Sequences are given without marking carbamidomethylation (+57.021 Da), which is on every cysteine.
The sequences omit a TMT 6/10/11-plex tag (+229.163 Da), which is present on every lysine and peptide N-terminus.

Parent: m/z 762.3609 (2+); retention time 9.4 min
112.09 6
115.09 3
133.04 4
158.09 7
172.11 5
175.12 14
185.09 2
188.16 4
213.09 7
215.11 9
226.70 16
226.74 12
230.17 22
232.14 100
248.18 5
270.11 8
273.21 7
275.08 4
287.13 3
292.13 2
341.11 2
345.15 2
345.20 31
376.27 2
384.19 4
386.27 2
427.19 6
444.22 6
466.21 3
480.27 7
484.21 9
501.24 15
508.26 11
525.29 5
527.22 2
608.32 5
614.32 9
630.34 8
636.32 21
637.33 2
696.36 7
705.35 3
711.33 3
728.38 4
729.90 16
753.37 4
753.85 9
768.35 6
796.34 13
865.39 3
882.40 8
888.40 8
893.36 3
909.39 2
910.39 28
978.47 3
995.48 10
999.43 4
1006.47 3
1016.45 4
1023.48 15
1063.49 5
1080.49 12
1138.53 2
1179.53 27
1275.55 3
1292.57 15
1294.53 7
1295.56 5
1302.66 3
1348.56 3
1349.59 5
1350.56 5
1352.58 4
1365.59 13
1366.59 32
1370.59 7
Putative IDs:
* DYQCNLGPDGR	fairly confident
Modified residues: only the fixed ones | Molecular formula: C60[13C]4H99N18[15N]O22S | Error: +2.3 ppm | Matched intensity: 71% | Residues the ladder does not order: P8-D9
What each peak is: {"Imm-R-NH3": 112.09, "Imm-C(cam)": 133.04, "y1-NH3": 158.09, "y1": 175.12, "PD-CO internal": 185.09, "PD internal": 213.09, "y2-NH3": 215.11, "cleaved tag": 230.17, "y2": 232.14, "GPD internal": 270.11, "CN internal": 275.08, "YQ internal": 292.13, "b1": 345.20, "y4-NH3": 427.19, "y4": 444.22, "a2": 480.27, "y5-NH3": 484.21, "y5": 501.24, "b2": 508.26, "a3": 608.32, "y6": 614.32, "b3": 636.32, "b3 13C": 637.33, "y7-NH3": 711.33, "y7": 728.38, "precursor-H2O++": 753.37, "precursor-NH3++": 753.85, "a4": 768.35, "b4": 796.34, "a5": 882.40, "y8": 888.40, "b5-NH3": 893.36, "b5": 910.39, "a6": 995.48, "y9-NH3": 999.43, "b6-NH3": 1006.47, "y9": 1016.45, "b6": 1023.48, "b7-NH3": 1063.49, "b7": 1080.49, "y10": 1179.53, "b9-NH3": 1275.55, "b9": 1292.57, "b10": 1349.59}

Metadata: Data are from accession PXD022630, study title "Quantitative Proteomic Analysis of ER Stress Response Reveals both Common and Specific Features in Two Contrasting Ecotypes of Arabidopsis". In terms of species, the sample is from Arabidopsis thaliana. The sample: material: whole seedlings. Enzyme used for proteolysis: trypsin. MS instrument: Q Exactive | fragmentation: HCD.